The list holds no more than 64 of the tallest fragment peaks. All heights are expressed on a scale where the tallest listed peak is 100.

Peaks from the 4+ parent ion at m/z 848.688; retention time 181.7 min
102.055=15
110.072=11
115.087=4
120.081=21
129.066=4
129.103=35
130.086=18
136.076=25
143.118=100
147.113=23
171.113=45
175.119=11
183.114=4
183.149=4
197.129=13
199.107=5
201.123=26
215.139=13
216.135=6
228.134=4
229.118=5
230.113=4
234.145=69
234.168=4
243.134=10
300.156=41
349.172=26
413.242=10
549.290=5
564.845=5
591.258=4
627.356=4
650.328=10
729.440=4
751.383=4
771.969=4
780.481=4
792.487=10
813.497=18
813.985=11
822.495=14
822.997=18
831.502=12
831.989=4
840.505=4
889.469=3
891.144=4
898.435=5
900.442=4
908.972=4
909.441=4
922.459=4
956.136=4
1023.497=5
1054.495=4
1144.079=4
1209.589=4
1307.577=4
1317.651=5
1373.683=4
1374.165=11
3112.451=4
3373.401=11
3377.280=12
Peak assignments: 102.055 imm(E), 129.103 y1-H2O, 130.086 y1-NH3, 143.118 a2, 147.113 y1, 171.113 b2, 183.114 int LS-H2O, 197.129 int PV, 201.123 int LS, 215.139 int LT, 216.135 y2-H2O, 228.134 int LN, 229.118 int VE, 234.145 y2, 243.134 int IE, 300.156 b3, 349.172 y3, 413.242 b4, 549.290 y5, 751.383 y7, 922.459 y25^3+, 956.136 y26^3+, 1023.497 y10
Best candidate: GIEILTDMSRPVELSDRETLLNSATTSLN[Deamidated]SK (very likely, 90%)
Modified residues: deamidation on N29; Protein: T-complex protein 1 subunit delta (CCT4, P50991); Species: Homo sapiens; Measured neutral mass: 3390.723 Da; Residues the ladder does not order: G1-I2, D7-L21, N22-A24, S27-L28

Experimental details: organism=Homo sapiens. Sample details: strain: HUVEC (primary human umbilical vein endothelial cells); material: endothelial cells; treatment: interleukin 1-beta; extract: cytoplasmic fraction; method: Q Exactive, data-dependent acquisition, label-free. The peptides come from proteins digested with trypsin. The experiment used HCD for fragmentation.